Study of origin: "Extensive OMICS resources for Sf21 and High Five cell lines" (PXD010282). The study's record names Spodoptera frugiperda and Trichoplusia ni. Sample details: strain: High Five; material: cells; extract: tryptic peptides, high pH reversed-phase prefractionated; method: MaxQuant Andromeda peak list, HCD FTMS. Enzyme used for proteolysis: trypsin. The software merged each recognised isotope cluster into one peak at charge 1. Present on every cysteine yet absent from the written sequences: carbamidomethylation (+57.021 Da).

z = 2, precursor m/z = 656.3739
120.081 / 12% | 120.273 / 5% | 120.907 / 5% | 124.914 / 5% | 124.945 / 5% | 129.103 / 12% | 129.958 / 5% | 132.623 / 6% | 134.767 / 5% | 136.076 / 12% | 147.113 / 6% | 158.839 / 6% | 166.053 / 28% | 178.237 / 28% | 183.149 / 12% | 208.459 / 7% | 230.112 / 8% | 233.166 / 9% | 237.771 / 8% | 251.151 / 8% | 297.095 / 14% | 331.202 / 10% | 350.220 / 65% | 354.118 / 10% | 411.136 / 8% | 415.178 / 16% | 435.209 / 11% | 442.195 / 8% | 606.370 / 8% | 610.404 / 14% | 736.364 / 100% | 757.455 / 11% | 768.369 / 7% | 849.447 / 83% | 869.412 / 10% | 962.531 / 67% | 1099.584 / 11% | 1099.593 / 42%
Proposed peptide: LVHILPFESTR
Estimated probability: 0.90
Calculated mass: 1310.7347 Da; Protein: Hemolin (LOC113497499, A0A7E5VX10); Residues: 1823-1833; Protein's organism: Trichoplusia ni; Precursor neutral mass: 1310.733 Da; Residues whose order the peaks leave open: L1-V2, P6-R11
What each peak is: 120.081 [imm F]; 251.151 [HI internal]; 350.220 [b3]; 736.364 [y6]; 849.447 [y7]; 962.531 [y8]; 1099.593 [y9]